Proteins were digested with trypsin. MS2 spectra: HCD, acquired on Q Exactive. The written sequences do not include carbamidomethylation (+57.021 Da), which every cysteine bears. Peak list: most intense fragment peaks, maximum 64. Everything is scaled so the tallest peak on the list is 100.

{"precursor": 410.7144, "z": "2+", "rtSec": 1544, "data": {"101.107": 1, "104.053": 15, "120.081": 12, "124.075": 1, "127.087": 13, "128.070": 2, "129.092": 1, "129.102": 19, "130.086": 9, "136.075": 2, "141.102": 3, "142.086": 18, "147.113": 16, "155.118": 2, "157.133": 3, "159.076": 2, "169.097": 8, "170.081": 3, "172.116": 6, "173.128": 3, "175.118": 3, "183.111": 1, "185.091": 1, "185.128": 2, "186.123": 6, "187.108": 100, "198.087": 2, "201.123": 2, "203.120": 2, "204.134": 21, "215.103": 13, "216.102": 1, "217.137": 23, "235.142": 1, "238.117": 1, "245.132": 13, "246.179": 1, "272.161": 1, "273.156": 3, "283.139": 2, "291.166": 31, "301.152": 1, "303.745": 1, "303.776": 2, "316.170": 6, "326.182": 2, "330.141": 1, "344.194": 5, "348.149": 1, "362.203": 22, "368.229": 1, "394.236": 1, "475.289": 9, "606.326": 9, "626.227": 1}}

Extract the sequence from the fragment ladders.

Charge 2+ and m/z 410.7144 put the neutral mass of the precursor at 819.414 Da.

The y ions, taken from the C-terminus, build up from water plus a proton (19.018):
y1 147.113: +128.095 = K
y2 204.134: +57.021 = G
y3 291.166: +87.032 = S
y4 362.203: +71.037 = A
y5 475.289: +113.086 = L/I
y6 606.326: +131.037 = M
Final y -> MH+: 214.10 = possibly D + V (order not shown)

The steps fix [214.10 Da]MLASGK, where a mass stands for residues that they leave open. Mass does not tell L from I, so L stands for either.

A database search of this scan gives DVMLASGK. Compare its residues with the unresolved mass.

214.10 Da is DV, whose residues add up to 214.095.
Its calculated mass is 819.416 Da, and the precursor gives 819.414.

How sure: almost certain, 99%
Ions assigned:
147.113  y1
204.134  y2
291.166  y3
362.203  y4
475.289  y5
606.326  y6
215.103  b2
129.102  y1-18
130.086  y1-17
186.123  y2-18
273.156  y3-18
344.194  y4-18
187.108  a2
157.133  int LA-28
159.076  int AS
185.128  int LA
217.137  int ML-28
245.132  int ML
272.161  int LAS
316.170  int MLA
101.107  imm. K
104.053  imm. M